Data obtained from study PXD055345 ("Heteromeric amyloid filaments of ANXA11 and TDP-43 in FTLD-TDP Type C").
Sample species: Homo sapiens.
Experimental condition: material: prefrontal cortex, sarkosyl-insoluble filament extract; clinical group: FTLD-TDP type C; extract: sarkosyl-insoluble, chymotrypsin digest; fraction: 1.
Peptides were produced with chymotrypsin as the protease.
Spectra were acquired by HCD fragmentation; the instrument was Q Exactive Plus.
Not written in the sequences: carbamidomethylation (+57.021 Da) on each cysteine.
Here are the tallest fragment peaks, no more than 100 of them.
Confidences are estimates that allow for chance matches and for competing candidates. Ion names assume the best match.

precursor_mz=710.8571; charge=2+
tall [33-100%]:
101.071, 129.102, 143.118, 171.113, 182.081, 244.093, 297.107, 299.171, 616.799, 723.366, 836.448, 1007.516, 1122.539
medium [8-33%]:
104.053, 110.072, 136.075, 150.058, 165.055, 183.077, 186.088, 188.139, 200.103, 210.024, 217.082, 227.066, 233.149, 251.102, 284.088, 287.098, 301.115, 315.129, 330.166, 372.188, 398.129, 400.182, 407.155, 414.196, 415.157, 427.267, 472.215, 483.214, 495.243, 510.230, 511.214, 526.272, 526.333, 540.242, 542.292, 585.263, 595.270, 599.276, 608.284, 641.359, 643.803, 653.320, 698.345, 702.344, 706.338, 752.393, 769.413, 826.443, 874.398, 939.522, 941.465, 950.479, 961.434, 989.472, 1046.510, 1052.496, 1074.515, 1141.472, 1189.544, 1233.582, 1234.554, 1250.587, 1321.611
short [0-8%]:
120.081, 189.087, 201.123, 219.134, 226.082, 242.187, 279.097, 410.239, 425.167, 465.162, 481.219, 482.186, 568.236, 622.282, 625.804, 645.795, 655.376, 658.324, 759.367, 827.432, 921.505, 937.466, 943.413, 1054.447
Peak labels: {"y1 +Y": 182.081, "y2 +D": 297.107, "y3 +Q": 425.167, "y4 +G": 482.186, "y5 +I": 595.270, "y6 +K": 723.366, "y7 +I": 836.448, "y9 +GN": 1007.516, "y10 +N[Deamidated]": 1122.539, "y11 +Q": 1250.587, "y11²⁺": 625.804, "b2 +VA": 171.113, "b3 +Q": 299.171, "b4 +N[Deamidated]": 414.196, "b6 +GN": 585.263, "b7 +I": 698.345, "b8 +K": 826.443, "b9 +I": 939.522, "y2-H2O": 279.097, "y3-H2O": 407.155, "y4-NH3": 465.162, "y6-NH3": 706.338, "y11-NH3": 1233.582, "y11-H2O²⁺": 616.799, "b6-NH3": 568.236, "b9-H2O": 921.505, "a2": 143.118, "precursor-NH3²⁺": 702.344, "int(GQ)": 186.088, "int(AQ)": 200.103, "int(IK)": 242.187, "int(QN[Deamidated])": 244.093, "int(N[Deamidated]GN)": 287.098, "int(QN[Deamidated]G)": 301.115, "int(AQN[Deamidated])": 315.129, "int(N[Deamidated]GNI)": 400.182, "int(QN[Deamidated]GN)": 415.157, "int(KIGQ)": 427.267, "imm. Q": 101.071, "imm. Y": 136.075}
Rank 1: VAQN[Deamidated]GNIKIGQDY, probability 99%
Modified residues: deamidation on N4 | Molecular formula: C61H97N17O22 | Calculated monoisotopic mass: 1419.6994 Da | Precursor mass error: +0.2 ppm | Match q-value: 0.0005 | Organism: Homo sapiens | Precursor neutral mass: 1419.700 Da | Residues the ladder does not order: V1-A2, G5-N6